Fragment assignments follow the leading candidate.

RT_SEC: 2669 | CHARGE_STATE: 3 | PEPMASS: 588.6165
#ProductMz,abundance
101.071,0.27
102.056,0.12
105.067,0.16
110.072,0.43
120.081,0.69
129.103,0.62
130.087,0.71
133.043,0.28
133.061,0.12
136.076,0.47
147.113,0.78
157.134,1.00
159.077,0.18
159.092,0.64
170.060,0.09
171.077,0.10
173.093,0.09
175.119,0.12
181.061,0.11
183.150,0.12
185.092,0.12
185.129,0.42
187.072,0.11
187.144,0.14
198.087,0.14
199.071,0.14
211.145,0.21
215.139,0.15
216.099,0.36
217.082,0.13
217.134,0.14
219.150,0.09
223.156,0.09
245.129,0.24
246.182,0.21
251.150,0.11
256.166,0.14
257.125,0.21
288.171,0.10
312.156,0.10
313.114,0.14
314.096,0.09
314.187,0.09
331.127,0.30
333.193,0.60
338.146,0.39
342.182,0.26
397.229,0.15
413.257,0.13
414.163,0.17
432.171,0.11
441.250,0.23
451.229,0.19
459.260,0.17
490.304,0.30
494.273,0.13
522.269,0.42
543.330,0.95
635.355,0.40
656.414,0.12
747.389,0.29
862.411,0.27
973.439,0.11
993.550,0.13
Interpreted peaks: 147.11 is y_1 | 246.18 is y_2 | 490.30 is y_4 | 747.39 is y_6 | 862.41 is y_7 | 216.10 is b_2 | 331.13 is b_3 | 432.17 is b_4 | 129.10 is y_1-H2O | 130.09 is y_1-NH3 | 198.09 is b_2-H2O | 199.07 is b_2-NH3 | 313.11 is b_3-H2O | 314.10 is b_3-NH3 | 414.16 is b_4-H2O | 342.18 is PPF internal | 441.25 is PPFV internal | 101.07 is immonium Q | 120.08 is immonium F | 133.04 is immonium C(cam)
Sequence: TNDTLAASQDC[Carbamidomethyl]PPFVK
Confidence: high, 99%
Mods: carbamidomethylation on C11
Formula: C75H118N20O27S
Monoisotopic mass: 1762.8196 Da
Precursor error: +4.6 ppm
Matched intensity: 38%
Bonds covered: 8 of 15
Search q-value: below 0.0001
Observed mass: 1762.828 Da
Order not shown by the fragments: T1-N2, L5-Q9, C11-P12, P13-F14
Further peaks fit a co-eluting peptide: AIAEHIPIWK/2 at m/z 589.34, with 185.13 is b_2 | 256.17 is b_3 | 333.19 is y_2 | 522.27 is b_5 | 543.33 is y_4 | 635.36 is b_6 | 656.41 is y_5 | 993.55 is y_8

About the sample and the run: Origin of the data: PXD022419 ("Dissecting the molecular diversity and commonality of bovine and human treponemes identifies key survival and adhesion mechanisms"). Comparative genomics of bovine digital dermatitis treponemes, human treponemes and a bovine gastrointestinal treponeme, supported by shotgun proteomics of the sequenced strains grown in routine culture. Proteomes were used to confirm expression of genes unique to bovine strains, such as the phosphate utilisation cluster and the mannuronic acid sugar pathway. Recorded for this sample: material: cell pellet. Enzyme used for proteolysis: trypsin. The measurements were made on Q Exactive.